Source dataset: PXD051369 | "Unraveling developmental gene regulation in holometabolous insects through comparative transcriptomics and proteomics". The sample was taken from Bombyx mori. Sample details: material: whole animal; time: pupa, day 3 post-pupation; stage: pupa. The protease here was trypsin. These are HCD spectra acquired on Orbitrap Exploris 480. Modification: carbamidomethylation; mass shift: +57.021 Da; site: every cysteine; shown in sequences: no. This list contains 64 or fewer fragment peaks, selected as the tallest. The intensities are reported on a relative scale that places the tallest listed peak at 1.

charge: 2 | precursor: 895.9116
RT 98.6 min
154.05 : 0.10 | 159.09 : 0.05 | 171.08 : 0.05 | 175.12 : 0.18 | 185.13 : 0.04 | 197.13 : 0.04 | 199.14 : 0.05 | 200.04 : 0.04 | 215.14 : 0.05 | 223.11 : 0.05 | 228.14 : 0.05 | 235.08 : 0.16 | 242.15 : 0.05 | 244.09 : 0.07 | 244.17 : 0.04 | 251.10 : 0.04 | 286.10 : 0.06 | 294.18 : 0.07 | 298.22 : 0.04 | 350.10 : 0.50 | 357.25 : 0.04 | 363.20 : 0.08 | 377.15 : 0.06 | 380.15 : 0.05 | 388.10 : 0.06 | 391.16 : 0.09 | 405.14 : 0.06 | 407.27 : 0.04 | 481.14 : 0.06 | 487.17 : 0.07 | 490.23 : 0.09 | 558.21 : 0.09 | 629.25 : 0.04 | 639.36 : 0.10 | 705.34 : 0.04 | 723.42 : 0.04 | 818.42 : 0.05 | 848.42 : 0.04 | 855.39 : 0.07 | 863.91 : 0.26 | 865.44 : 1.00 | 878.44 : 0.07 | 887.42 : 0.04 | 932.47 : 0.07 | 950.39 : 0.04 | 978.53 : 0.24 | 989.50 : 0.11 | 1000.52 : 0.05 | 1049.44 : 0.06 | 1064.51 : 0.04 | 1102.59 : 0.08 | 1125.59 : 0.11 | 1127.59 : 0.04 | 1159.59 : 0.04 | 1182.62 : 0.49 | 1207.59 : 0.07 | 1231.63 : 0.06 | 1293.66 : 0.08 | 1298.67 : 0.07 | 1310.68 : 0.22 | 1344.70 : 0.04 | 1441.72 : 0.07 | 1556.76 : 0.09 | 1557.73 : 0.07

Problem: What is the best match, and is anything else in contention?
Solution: SM[Oxidation]DMQGFIPEYLSTR
Confidence: 99%

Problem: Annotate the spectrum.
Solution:
y1 175.12
y3 363.20
y7 865.44
y8 978.53
y9 1125.59
y10 1182.62
y11 1310.68
y12 1441.72
y13 1556.76
b2 235.08
b3 350.10
b4 481.14
y7-NH3 848.42
y11-NH3 1293.66
b2-CH4SO 171.08
b3-CH4SO 286.10
precursor-CH4SO(2+) 863.91